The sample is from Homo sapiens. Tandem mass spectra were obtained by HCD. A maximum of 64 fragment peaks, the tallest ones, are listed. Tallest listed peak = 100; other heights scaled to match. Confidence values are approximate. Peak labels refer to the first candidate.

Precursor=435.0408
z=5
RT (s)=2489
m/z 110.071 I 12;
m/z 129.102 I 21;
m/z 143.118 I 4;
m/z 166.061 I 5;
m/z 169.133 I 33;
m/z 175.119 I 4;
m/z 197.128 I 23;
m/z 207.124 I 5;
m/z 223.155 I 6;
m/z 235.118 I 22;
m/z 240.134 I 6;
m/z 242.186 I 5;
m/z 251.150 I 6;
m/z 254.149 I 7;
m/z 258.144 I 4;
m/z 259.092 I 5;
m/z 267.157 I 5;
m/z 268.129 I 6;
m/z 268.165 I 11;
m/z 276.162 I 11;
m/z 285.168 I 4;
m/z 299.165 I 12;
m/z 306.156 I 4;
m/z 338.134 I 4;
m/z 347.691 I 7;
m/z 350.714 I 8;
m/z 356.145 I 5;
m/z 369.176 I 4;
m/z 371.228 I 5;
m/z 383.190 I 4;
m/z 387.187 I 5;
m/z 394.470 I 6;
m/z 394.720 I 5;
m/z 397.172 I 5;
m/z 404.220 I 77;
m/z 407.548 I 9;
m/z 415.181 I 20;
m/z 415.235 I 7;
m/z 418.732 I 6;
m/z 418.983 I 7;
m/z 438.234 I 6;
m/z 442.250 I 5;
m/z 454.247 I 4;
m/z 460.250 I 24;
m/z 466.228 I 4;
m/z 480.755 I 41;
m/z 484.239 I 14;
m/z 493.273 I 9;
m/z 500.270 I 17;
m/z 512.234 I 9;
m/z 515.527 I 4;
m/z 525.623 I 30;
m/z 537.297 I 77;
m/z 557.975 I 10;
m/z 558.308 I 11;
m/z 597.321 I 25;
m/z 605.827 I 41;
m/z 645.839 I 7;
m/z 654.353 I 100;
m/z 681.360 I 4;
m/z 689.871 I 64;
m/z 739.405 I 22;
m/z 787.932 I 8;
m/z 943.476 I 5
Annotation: 350.714 is y6++ | 415.235 is y7++ | 480.755 is y8++ | 537.297 is y9++ | 605.827 is y10++ | 404.220 is y10+++ | 654.353 is y11++ | 689.871 is y12++ | 460.250 is y12+++ | 739.405 is y13++ | 493.273 is y13+++ | 787.932 is y14++ | 525.623 is y14+++ | 557.975 is y15+++ | 242.186 is b2+ | 371.228 is b3+ | 500.270 is b4+ | 597.321 is b5+ | 299.165 is b5++ | 347.691 is b6++ | 943.476 is y8-NH3+ | 645.839 is y11-NH3++ | 681.360 is y12-NH3++ | 169.133 is int PV-CO | 197.128 is int PV | 207.124 is int PH-CO | 223.155 is int HL-CO | 235.118 is int PH | 240.134 is int KE-H2O | 251.150 is int HL | 258.144 is int KE | 259.092 is int EE | 268.165 is int PVA | 306.156 is int APH | 356.145 is int EEP | 110.071 is imm(H) | 558.308 is y15+++ 13C
Candidate peptides:
#1 IKEEPPVAPHLMEQ[Deamidated]LARLV, 90%
Modifications: deamidation on Q14; Monoisotopic mass: 2170.1820 Da; Intensity explained: 80%; Cleavages seen: 12 of 18; Order taken from the database: I1-K2, Q14-V19